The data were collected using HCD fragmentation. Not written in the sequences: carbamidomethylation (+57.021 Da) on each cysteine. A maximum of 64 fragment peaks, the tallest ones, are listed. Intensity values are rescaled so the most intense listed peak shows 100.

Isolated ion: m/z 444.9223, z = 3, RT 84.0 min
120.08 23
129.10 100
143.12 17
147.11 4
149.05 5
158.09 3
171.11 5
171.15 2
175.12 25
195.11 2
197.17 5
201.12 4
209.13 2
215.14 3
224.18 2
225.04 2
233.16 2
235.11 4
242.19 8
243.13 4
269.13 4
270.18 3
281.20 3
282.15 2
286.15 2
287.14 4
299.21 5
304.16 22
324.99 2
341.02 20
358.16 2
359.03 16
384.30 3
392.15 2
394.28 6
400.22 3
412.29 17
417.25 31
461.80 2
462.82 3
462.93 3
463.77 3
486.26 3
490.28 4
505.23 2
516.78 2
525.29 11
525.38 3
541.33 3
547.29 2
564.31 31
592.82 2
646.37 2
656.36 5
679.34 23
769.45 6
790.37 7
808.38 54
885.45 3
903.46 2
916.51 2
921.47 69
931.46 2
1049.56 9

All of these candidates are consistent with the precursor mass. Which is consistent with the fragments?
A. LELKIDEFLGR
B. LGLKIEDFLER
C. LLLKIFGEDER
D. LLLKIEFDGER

B = LGLKIEDFLER. Matched b and y ions stand at 2 for A, 15 for B, 2 for C and 2 for D.

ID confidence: 99%
Annotation: 175.12 (y1) | 304.16 (y2) | 417.25 (y3) | 209.13 (y3 2+) | 564.31 (y4) | 679.34 (y5) | 808.38 (y6) | 921.47 (y7) | 1049.56 (y8) | 525.29 (y8 2+) | 171.11 (b2) | 412.29 (b4) | 525.38 (b5) | 769.45 (b7) | 916.51 (b8) | 158.09 (y1-NH3) | 286.15 (y2-H2O) | 287.14 (y2-NH3) | 400.22 (y3-NH3) | 547.29 (y4-NH3) | 790.37 (y6-H2O) | 903.46 (y7-H2O) | 516.78 (y8-NH3 2+) | 394.28 (b4-H2O) | 143.12 (a2) | 384.30 (a4) | 215.14 (internal IE-CO) | 242.19 (internal LK) | 243.13 (internal IE) | 299.21 (internal GLK) | 358.16 (internal IED) | 392.15 (internal EDF) | 486.26 (internal KIED) | 505.23 (internal IEDF) | 120.08 (imm. F)